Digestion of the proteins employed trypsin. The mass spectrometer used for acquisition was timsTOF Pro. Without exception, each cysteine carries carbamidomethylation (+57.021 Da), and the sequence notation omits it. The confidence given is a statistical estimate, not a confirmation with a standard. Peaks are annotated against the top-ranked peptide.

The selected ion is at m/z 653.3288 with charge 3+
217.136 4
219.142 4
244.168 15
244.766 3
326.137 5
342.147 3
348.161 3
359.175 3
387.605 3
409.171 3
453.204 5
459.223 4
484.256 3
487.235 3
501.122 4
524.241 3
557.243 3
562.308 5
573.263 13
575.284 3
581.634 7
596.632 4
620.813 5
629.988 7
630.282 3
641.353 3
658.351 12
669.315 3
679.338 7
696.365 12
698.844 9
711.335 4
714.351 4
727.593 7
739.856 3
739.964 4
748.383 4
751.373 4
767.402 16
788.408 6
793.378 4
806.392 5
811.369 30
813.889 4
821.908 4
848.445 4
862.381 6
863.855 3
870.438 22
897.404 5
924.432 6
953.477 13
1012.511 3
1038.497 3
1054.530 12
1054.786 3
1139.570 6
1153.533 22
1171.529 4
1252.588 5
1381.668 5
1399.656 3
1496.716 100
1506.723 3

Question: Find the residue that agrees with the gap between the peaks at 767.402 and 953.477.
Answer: The step is 186.075; tryptophan (W) has residue mass 186.079 and matches it.

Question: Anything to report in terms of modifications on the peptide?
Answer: No reportable modification.

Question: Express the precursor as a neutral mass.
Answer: Neutral mass = 3 × (m/z − 1.00728) = 1956.965 Da.

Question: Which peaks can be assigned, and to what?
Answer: y2 +PK 244.168 | y6 696.365 | y7 +A 767.402 | y8 +W 953.477 | y9 +T 1054.530 | y12²⁺ +DNI 698.844 | y13²⁺ +V 748.383 | y14²⁺ +F 821.908 | y15²⁺ +P 870.438 | b5 562.308 | y6-NH3 679.338 | y13-NH3²⁺ 739.856 | int. SHID 453.204 | int. PFVD 459.223 | int. PFVDN 573.263

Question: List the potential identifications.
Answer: AFPFVDNITWASHIDPK
Confidence: firm

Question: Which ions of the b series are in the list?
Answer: b5.

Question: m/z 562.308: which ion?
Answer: Peak at m/z 562.308, assigned b5: the first 5 residues (AFPFV), charge 1+.